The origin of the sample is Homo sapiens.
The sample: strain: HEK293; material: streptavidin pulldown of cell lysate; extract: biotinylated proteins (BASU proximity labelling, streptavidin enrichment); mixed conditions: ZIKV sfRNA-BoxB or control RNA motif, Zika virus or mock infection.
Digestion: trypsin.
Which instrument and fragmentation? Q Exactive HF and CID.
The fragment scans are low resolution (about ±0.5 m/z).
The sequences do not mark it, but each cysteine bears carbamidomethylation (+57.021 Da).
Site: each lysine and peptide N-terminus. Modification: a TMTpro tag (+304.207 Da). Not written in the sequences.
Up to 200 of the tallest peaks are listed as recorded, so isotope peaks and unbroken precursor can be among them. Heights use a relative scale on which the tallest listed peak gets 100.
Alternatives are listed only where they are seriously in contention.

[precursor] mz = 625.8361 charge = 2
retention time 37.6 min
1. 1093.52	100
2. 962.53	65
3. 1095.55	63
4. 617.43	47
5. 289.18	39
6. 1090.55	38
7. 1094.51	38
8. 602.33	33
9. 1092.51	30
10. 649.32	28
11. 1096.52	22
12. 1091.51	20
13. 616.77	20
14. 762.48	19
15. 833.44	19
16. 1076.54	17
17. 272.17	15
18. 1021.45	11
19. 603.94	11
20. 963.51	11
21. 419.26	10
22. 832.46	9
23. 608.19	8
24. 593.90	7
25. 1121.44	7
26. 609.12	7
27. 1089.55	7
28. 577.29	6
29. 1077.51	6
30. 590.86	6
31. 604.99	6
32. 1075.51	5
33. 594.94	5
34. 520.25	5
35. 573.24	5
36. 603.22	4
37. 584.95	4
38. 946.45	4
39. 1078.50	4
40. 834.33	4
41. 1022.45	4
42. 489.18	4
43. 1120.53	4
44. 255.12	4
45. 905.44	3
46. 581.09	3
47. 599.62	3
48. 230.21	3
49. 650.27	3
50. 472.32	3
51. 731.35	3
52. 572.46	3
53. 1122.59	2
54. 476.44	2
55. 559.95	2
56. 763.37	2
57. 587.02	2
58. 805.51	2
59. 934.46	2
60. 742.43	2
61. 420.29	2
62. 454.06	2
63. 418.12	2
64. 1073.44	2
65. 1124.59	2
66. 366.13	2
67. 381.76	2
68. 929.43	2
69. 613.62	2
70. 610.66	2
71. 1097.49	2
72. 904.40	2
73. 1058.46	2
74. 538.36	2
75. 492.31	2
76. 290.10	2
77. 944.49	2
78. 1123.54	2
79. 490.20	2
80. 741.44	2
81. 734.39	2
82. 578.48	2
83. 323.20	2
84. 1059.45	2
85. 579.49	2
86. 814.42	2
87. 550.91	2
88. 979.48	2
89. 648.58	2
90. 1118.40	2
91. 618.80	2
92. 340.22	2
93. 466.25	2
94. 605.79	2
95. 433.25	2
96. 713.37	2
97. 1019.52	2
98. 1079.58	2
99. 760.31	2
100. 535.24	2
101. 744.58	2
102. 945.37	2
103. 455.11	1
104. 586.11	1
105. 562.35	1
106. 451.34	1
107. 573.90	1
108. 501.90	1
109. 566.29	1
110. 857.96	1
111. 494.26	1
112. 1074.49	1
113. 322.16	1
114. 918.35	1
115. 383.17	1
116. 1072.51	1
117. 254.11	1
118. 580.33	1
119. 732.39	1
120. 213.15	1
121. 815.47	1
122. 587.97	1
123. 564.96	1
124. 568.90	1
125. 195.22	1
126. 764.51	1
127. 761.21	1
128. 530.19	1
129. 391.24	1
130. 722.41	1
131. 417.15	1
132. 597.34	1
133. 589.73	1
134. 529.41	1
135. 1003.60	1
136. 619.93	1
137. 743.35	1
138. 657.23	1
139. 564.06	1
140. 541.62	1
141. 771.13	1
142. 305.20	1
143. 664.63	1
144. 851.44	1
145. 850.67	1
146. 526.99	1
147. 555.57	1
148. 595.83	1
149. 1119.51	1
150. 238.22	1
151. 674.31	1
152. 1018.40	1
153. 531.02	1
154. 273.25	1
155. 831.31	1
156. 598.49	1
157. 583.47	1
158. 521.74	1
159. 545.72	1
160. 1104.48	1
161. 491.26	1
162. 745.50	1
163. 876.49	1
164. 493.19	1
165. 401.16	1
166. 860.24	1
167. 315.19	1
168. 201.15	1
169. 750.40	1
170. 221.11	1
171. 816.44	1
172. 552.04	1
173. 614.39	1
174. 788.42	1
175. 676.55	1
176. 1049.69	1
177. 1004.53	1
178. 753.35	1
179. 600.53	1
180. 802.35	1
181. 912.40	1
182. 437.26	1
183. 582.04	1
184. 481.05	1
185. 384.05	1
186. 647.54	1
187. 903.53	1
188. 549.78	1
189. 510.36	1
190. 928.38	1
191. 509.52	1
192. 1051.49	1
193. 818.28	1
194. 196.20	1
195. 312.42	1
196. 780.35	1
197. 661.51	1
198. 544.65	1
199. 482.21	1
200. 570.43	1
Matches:
  NTELAENR (99%)
Elemental formula: C45[13C]7H88N14[15N]2O19 | Monoisotopic mass: 1249.6587 Da | Mass error: -0.9 ppm | Explained intensity: 33% | Backbone bonds with an ion: 7 of 7 | Protein: Protein TANC1 (TANC1, Q9C0D5) | Protein positions: 401-408 | Neutral mass: 1249.658 Da | Residues whose order the peaks leave open: none
Fragment ions:
272.17  y(2)-NH3
289.18  y(2)
418.12  y(3)
419.26  b(1)
420.29  b(1) M+1
472.32  y(4)-NH3
489.18  y(4)
520.25  b(2)
602.33  y(5)
603.22  y(5) M+1
616.77  precursor-H2O^2+
649.32  b(3)
650.27  b(3) M+1
731.35  y(6)
732.39  y(6) M+1
762.48  b(4)
763.37  b(4) M+1
805.51  a(5)
832.46  y(7)
833.44  b(5)
834.33  b(5) M+1
962.53  b(6)
963.51  b(6) M+1
1076.54  b(7)
1077.51  b(7) M+1